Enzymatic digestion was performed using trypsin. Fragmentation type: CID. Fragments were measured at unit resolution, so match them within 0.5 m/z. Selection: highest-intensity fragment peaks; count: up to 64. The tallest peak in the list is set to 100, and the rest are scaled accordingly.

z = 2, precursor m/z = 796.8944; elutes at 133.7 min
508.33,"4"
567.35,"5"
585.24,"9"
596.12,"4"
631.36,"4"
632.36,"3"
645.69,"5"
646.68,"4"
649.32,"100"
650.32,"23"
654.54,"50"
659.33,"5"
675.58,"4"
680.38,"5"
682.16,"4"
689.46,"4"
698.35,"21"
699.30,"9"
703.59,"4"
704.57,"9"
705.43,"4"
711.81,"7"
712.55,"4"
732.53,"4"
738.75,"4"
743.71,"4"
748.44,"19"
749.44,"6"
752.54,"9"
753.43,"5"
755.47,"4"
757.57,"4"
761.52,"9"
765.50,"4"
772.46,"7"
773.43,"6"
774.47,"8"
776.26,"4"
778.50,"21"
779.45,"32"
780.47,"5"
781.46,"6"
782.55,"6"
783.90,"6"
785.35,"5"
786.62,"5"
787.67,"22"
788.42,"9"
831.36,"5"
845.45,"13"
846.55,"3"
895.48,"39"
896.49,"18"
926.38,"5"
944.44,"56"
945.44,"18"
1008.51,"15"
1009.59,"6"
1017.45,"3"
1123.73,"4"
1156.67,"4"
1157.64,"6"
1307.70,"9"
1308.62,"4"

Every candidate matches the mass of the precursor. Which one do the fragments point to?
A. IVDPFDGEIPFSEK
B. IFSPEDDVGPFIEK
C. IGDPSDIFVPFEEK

Answer: C
How many b and y ions match? 1 for A, 1 for B and 12 for C.

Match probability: 99%
Assignments: 649.32 -> y(5) | 944.44 -> b(9) | 654.54 -> y(11)^2 | 895.48 -> y(7) | 650.32 -> y(5)+i | 787.67 -> precursor-H2O^2 | 698.35 -> b(7) | 748.44 -> y(6) | 945.44 -> b(9)+i | 896.49 -> y(7)+i | 1008.51 -> y(8) | 845.45 -> b(8) | 585.24 -> b(6) | 699.30 -> b(7)+i | 1307.70 -> y(11) | 711.81 -> y(12)^2 | 1009.59 -> y(8)+i | 749.44 -> y(6)+i | 926.38 -> b(9)-H2O | 567.35 -> b(6)-H2O | 680.38 -> b(7)-H2O | 1308.62 -> y(11)+i | 1123.73 -> y(9) | 631.36 -> y(5)-H2O | 846.55 -> b(8)+i